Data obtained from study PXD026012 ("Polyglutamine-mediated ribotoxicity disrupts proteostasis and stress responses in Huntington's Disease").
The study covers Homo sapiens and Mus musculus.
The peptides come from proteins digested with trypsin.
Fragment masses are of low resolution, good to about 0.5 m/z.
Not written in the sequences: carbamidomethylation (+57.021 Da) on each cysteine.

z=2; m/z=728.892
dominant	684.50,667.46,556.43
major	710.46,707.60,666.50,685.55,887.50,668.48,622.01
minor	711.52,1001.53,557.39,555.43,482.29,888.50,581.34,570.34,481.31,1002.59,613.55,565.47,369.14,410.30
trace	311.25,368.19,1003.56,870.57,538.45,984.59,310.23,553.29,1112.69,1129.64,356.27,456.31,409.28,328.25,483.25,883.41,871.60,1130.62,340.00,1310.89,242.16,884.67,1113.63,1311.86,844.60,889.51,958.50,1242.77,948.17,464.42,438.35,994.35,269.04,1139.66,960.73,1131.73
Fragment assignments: 887.50: y7; 1001.53: y8 +N; 1129.64: y9 +Q; 565.47: y9 2+; 622.01: y10 2+ +I; 328.25: b3 +TII; 456.31: b4 +Q; 570.34: b5 +N; 667.46: b6 +P; 883.41: b8 +TD; 1139.66: b10 +QQ; 556.43: y4-H2O; 870.57: y7-NH3; 984.59: y8-NH3; 1112.69: y9-NH3; 310.23: b3-H2O; 311.25: b3-NH3; 553.29: b5-NH3; 557.39: y4-H2O isotope; 668.48: b6 isotope; 871.60: y7-NH3 isotope; 888.50: y7 isotope; 1002.59: y8 isotope; 1113.63: y9-NH3 isotope; 1130.62: y9 isotope
Sequences that fit:
1. TIIQNPTDQQK(carb)K	very likely
2. TIIQNPTDQQKK(carb)	long shot
Modified residues: carbamylation on K11 | Calculated monoisotopic mass: 1455.7682 Da | Share of listed intensity explained: 45% | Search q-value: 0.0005 | Precursor neutral mass: 1455.769 Da | Order taken from the database: T1-I2, T7-D8, K11-K12